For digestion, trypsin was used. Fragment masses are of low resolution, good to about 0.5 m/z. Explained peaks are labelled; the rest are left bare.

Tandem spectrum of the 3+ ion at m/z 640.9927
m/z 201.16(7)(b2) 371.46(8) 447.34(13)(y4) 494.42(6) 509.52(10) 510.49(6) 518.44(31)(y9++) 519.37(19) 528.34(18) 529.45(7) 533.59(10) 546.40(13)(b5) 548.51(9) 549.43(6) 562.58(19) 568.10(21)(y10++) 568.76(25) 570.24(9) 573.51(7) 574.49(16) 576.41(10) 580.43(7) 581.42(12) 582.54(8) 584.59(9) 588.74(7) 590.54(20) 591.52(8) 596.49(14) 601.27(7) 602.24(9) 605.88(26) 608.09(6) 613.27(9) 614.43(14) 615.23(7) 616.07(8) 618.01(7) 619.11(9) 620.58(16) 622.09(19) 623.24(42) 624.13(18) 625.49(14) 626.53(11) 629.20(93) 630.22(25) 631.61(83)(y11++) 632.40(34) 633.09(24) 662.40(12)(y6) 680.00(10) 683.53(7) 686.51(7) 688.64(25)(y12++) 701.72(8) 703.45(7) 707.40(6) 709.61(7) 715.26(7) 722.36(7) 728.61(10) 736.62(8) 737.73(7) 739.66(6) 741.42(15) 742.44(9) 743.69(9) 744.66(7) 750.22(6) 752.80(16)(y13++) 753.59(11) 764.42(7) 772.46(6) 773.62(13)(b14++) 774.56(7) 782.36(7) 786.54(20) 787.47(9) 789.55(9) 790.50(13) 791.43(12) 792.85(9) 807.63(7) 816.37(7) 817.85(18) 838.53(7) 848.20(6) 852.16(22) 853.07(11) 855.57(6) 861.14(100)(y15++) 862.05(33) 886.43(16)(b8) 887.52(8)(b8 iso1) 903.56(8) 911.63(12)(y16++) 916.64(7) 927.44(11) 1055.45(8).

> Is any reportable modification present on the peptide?
No modifications to list.

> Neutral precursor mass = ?
A neutral mass of 1919.956 Da follows from (m/z − 1.00728) × 3.

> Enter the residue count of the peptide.
Its length is 17 residues.

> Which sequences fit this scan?
VTSEEIKVPFENTASNR (confidence 0.99)

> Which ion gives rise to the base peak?
That's y15++ at m/z 861.14, in other words the last 15 residues (SEEIKVPFENTASNR), charge 2+.

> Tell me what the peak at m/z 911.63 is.
Assignment for m/z 911.63: y16++, i.e. the last 16 residues (TSEEIKVPFENTASNR), charge 2+.

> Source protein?
Neuroglian (A0A8W8LSE8), residues 1126 to 1142; it is shared, with other genes numbering 1.

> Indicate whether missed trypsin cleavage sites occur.
The sequence shows 1: after K7.